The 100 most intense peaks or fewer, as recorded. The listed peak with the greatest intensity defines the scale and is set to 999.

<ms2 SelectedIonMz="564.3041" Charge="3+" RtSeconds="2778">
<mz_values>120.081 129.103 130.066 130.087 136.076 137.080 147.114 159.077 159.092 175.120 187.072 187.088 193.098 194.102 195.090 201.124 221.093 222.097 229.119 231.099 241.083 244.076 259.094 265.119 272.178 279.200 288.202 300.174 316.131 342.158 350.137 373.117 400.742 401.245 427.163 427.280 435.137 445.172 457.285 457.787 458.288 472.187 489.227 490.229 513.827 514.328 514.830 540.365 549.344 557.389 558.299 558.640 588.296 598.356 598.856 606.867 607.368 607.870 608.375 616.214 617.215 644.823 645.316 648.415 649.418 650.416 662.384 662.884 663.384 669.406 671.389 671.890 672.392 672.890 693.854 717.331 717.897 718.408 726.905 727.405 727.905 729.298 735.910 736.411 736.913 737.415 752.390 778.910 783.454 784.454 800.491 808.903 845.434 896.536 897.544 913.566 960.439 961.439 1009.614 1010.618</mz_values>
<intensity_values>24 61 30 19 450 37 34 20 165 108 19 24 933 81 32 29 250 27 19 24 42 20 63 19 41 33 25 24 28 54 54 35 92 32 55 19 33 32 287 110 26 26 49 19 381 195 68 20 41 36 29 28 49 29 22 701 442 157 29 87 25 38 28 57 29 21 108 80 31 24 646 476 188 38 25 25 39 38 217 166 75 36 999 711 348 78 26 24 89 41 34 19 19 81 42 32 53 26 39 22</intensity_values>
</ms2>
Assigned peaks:
- y11 2+, 735.91
- a2, 193.10
- y11 2+ isotope, 736.41
- y9 2+, 606.87
- y10 2+, 671.39
- y10 2+ isotope, 671.89
- immonium Y, 136.08
- y9 2+ isotope, 607.37
- y8 2+, 513.83
- y11 2+ 2nd isotope, 736.91
- y7 2+, 457.29
- b2, 221.09
- y11-H2O 2+, 726.91
- y8 2+ isotope, 514.33
- y10 2+ 2nd isotope, 672.39
- y11-H2O 2+ isotope, 727.41
- immonium W, 159.09
- y9 2+ 2nd isotope, 607.87
- y7 2+ isotope, 457.79
- y10-H2O 2+, 662.38
- y6 2+, 400.74
- y6-NH3, 783.45
- y7-NH3, 896.54
- a2 isotope, 194.10
- y10-H2O 2+ isotope, 662.88
- y11 2+ 3rd isotope, 737.42
- y11-H2O 2+ 2nd isotope, 727.91
- y8 2+ 2nd isotope, 514.83
- internal EE, 259.09
- internal EEW-H2O, 427.16
- b3, 350.14
- internal EE-H2O, 241.08
- y7-NH3 isotope, 897.54
- y6-NH3 isotope, 784.45
- internal WL-CO, 272.18
- y8-NH3, 1009.61
- y10 2+ 3rd isotope, 672.89
- immonium Y isotope, 137.08
- y4, 557.39
- y4 2+, 279.20
- internal EEW, 445.17
- y6 2+ isotope, 401.25
- y7, 913.57
- y10-H2O 2+ 2nd isotope, 663.38
- y9 2+ 3rd isotope, 608.38
- precursor-H2O 3+, 558.30
- y9-NH3 2+, 598.36
- internal EW, 316.13
- b2 isotope, 222.10
- y7 2+ 2nd isotope, 458.29
- y2, 288.20
- internal WL, 300.17
- y5-NH3, 669.41
- internal EE-CO, 231.10
- y9-NH3 2+ isotope, 598.86
- y8-NH3 isotope, 1010.62
- y4-NH3, 540.37
- y3-NH3, 427.28
Candidate peptides:
- GYEEWLLNEIRRL 99%
PTMs: none
Chemical formula: C77H119N21O22
Theoretical neutral mass: 1689.8839 Da
Error: +3.9 ppm
Explained intensity: 87%
Bonds covered: 8 of 12
Measured neutral mass: 1689.890 Da

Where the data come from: Taxon: Homo sapiens. Tandem mass spectra were obtained by HCD.